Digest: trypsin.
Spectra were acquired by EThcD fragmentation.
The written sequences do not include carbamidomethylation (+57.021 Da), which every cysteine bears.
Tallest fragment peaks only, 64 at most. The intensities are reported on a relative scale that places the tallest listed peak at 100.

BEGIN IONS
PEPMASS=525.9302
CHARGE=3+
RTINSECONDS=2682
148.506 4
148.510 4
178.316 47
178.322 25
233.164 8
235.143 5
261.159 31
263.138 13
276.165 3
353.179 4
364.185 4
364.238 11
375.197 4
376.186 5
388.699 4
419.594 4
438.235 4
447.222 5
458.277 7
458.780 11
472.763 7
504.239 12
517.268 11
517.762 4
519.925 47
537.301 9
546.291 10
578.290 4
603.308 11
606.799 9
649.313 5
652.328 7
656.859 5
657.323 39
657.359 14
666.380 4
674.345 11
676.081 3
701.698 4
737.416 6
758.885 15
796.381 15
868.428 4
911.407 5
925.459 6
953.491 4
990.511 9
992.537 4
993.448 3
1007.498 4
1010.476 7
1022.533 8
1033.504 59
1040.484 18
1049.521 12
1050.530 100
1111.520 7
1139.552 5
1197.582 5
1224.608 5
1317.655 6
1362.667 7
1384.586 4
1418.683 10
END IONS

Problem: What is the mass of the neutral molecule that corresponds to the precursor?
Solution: The value is 1574.769 Da, the product of (m/z − 1.00728) and 3.

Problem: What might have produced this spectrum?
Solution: VYTGVDGSDVTLHGR
Chance of being right: 0.99

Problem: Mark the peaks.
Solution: 578.29 y11^2+; 606.80 y12^2+; 657.32 y13^2+; 353.18 z3; 666.38 z6; 868.43 z8; 925.46 z9; 1040.48 z10; 1139.55 z11; 649.31 z13^2+; 263.14 b2; 364.19 b3; 993.45 b10; 438.24 c4; 537.30 c5; 652.33 c6; 796.38 c8; 911.41 c9; 1010.48 c10; 1111.52 c11; 1224.61 c12; 1418.68 c14; 1197.58 z12+H; 235.14 a2; 519.93 p-H2O^3+
Further peaks fit a co-eluting peptide: FIDAVEAER [z=2] - 261.16 b2; 375.20 y3; 376.19 b3; 447.22 b4; 504.24 y4; 546.29 b5; 603.31 y5; 674.35 y6